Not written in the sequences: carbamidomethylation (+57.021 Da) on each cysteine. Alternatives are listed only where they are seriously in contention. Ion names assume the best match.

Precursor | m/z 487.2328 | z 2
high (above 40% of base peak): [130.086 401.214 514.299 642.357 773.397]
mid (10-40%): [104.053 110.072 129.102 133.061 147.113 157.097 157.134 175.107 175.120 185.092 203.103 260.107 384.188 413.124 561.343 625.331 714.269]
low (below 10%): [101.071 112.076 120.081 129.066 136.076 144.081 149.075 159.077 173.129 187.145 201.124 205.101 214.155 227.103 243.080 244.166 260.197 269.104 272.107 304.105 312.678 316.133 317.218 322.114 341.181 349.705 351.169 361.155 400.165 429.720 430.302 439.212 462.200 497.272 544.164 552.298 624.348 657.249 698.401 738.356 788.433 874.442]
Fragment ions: immonium M = 104.05, immonium H = 110.07, y1-H2O = 129.10, y1-NH3 = 130.09, y1 = 147.11, y2 = 260.20, y3 = 317.22, y6++ = 349.71, b3 = 413.12, y7++ = 429.72, y4 = 430.30, int(HMLG) = 439.21, b4 = 544.16, y5 = 561.34, b5 = 657.25, y6 = 698.40, b6 = 714.27
What it could be: {"DCHMLGIK": "high, 99%"}
Modified residues: only the fixed ones | Molecular formula: C40H68N12O12S2 | Mass error: -1.1 ppm | Intensity explained: 25% | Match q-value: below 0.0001 | From protein: Deoxynucleoside triphosphate triphosphohydrolase SAMHD1 (DPMN_171769, A0A9D4IFG0) | Measured neutral mass: 972.451 Da

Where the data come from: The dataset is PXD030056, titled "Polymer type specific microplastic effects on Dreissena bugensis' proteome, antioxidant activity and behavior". Derived from Dreissena rostriformis bugensis. Sample conditions: material: digestive gland. Proteins were cut into peptides with trypsin. What were the spectra measured on? Q Exactive HF-X.